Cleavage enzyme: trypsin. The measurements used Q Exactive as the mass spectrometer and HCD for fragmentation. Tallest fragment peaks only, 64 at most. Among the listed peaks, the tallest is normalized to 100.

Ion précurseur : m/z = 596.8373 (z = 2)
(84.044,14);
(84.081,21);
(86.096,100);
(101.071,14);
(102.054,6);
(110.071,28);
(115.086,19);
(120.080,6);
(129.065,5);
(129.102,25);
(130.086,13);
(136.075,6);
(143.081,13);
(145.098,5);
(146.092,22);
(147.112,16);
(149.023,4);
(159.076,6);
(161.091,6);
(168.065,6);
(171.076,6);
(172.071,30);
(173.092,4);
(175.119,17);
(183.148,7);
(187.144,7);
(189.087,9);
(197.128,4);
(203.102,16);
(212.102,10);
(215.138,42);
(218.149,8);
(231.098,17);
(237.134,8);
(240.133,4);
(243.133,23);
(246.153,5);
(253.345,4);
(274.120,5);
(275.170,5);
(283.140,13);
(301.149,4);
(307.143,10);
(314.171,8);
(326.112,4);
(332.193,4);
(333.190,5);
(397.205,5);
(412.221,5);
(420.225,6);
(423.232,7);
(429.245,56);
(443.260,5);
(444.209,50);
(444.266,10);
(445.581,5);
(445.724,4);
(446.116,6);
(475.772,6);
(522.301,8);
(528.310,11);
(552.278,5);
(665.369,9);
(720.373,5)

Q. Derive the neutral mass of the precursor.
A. The value is 1191.660 Da, the product of (m/z − 1.00728) and 2.

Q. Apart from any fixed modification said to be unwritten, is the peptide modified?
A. No modifications to list.

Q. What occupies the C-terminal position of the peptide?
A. The residue is lysine (K).

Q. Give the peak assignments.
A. {"y1+ +K": 147.112, "y2+ +A": 218.149, "y3+ +N": 332.193, "y4+ +P": 429.245, "y9++": 475.772, "b2+ +IE": 243.133, "b3+ +A": 314.171, "b5+ +TL": 528.310, "b6+ +H": 665.369, "y1-H2O+": 129.102, "y1-NH3+": 130.086, "y4-NH3+": 412.221, "b4-H2O+": 397.205, "a2+": 215.138, "internal AT-CO": 145.098, "internal AT": 173.092, "internal VP": 197.128, "internal PN": 212.102, "internal HV": 237.134, "internal PNA": 283.140, "internal ATLH": 423.232, "imm E-H2O": 84.044, "imm K-NH3": 84.081, "imm L/I": 86.096, "imm E": 102.054, "imm H": 110.071}

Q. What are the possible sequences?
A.
  IEATLHVPNAK | 0.99

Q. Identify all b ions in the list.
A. b2, b3, b5 and b6.